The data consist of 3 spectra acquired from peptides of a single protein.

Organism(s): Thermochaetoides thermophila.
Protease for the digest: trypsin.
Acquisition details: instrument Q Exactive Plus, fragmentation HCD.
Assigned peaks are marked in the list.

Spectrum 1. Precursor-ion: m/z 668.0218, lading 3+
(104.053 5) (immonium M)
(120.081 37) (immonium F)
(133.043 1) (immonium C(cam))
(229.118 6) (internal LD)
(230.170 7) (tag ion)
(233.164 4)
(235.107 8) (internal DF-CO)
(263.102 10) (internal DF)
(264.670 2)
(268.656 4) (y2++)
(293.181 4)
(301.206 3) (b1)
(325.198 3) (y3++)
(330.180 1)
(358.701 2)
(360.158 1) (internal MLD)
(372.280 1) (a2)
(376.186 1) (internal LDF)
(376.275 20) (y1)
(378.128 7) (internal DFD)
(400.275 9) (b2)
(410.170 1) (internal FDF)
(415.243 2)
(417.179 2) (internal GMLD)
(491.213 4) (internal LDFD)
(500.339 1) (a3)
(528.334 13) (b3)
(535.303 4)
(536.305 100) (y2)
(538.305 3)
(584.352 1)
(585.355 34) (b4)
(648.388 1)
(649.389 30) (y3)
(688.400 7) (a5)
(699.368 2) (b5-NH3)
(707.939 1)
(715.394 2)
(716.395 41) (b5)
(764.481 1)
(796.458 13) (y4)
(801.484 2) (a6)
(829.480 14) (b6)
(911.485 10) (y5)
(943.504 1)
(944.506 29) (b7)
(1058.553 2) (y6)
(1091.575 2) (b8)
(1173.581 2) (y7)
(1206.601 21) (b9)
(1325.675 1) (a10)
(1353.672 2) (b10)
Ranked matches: {"(+229.16)-AVQGMLDFDFIC(+57.02)K(+229.16)": 0.99}

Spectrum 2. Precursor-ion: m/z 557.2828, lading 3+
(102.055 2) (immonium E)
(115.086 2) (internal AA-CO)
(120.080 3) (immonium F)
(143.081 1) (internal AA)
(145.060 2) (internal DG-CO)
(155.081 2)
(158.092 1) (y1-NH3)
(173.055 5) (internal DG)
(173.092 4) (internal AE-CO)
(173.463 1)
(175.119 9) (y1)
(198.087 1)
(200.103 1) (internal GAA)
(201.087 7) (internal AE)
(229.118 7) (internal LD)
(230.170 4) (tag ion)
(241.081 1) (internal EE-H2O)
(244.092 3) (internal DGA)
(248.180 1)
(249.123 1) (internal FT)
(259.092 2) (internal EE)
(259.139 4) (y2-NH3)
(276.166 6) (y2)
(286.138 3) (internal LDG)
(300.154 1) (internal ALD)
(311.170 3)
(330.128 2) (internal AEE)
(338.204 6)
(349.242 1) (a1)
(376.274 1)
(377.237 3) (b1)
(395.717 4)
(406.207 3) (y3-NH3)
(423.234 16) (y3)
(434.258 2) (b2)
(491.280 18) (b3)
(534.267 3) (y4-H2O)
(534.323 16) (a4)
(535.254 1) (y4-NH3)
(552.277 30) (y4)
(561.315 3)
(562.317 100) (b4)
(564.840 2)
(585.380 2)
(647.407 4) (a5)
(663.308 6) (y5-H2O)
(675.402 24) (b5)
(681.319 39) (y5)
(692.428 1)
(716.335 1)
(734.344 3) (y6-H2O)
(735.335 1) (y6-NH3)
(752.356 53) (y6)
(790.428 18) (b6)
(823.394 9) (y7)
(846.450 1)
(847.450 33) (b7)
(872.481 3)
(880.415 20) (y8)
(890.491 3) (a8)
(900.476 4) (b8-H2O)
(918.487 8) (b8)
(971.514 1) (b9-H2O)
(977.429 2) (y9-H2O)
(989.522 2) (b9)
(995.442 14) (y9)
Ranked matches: {"(+229.16)-FGGALDGAAEEFTR": 0.99}

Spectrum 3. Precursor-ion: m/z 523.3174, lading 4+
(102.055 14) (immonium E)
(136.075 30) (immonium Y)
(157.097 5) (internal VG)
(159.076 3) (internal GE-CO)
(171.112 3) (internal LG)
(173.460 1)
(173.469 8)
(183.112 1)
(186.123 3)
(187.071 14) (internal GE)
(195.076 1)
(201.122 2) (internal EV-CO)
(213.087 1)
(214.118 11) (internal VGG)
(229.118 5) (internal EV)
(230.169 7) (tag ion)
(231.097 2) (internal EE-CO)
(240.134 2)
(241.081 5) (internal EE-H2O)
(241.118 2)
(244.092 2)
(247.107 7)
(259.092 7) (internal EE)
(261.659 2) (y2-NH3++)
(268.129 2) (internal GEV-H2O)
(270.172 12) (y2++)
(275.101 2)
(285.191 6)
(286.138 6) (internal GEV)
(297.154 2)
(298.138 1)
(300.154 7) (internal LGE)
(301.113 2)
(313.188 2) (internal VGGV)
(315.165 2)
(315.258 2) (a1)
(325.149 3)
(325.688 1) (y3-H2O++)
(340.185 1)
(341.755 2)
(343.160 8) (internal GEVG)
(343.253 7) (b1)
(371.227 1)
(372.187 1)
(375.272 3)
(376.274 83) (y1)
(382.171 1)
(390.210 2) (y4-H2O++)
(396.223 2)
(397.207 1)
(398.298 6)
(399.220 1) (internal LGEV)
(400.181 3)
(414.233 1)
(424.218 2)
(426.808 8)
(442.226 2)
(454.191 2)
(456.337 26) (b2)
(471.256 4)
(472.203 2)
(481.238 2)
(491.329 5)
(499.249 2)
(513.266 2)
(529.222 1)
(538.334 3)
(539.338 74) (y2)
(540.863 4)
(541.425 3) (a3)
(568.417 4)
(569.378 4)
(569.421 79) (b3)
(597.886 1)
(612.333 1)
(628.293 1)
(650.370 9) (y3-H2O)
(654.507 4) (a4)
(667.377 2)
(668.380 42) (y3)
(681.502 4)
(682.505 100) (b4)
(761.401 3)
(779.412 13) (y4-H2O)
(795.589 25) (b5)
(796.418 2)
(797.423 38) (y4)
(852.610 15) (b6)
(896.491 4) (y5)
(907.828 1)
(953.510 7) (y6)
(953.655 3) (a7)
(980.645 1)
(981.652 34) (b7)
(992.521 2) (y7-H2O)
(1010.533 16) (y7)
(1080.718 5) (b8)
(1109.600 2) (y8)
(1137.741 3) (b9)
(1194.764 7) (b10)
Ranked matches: {"(+229.16)-ILLLLGEVGGVEEYK(+229.16)": 0.99}

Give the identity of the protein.
ATP citrate synthase (CTHT_0015950, G0S246, Chaetomium thermophilum).

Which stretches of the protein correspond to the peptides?
AVQGMLDFDFICK (53-65), ILLLLGEVGGVEEYK (257-271), FGGALDGAAEEFTR (480-493).

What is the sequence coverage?
Of the 659 residues in the protein, the peptides cover 42, or 6%.